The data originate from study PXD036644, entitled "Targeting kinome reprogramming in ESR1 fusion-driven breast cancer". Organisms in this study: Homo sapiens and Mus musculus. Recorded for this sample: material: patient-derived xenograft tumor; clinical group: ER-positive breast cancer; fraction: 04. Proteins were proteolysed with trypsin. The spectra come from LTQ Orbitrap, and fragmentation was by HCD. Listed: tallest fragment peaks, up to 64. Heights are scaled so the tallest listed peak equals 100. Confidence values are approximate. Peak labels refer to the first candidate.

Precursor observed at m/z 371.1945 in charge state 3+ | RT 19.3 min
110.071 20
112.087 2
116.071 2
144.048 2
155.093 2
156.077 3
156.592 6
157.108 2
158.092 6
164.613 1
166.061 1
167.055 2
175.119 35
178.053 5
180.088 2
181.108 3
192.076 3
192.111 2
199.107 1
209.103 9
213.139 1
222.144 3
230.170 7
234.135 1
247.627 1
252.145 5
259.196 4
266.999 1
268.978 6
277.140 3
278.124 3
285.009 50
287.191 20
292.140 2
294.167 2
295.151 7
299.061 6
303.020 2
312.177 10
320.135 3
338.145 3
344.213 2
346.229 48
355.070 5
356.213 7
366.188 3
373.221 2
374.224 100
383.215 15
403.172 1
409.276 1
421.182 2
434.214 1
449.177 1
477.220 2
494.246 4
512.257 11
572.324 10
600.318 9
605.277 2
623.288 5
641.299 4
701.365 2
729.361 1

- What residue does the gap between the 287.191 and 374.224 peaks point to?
  The spacing comes out at 87.033. That corresponds to serine (S), residue mass 87.032.

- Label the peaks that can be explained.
  y1 175.119, y2 312.177, y2(2+) 156.592, y3 383.215, y3(2+) 192.111, y4 512.257, y5 641.299, b1 287.191, b2 374.224, b4 600.318, b5 729.361, y1-18 157.108, y1-17 158.092, y2-18 294.167, y2-17 295.151, y3-17 366.188, y4-18 494.246, y4-18(2+) 247.627, y5-18 623.288, b2-18 356.213, a1 259.196, a2 346.229, a4 572.324, a5 701.365, internal-AH-28 181.108, internal-AH 209.103, internal-EAH-18 320.135, internal-EAH 338.145, imm(H) 110.071, imm(R-17) 112.087, tag ion 230.170

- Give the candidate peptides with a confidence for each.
  1. [TMT6plex]-GSPEEAHR: 99%

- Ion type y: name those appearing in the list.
  y1, y2, y3, y4 and y5.

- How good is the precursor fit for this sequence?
  We calculate m/z 371.1946, so the error is -0.4 ppm.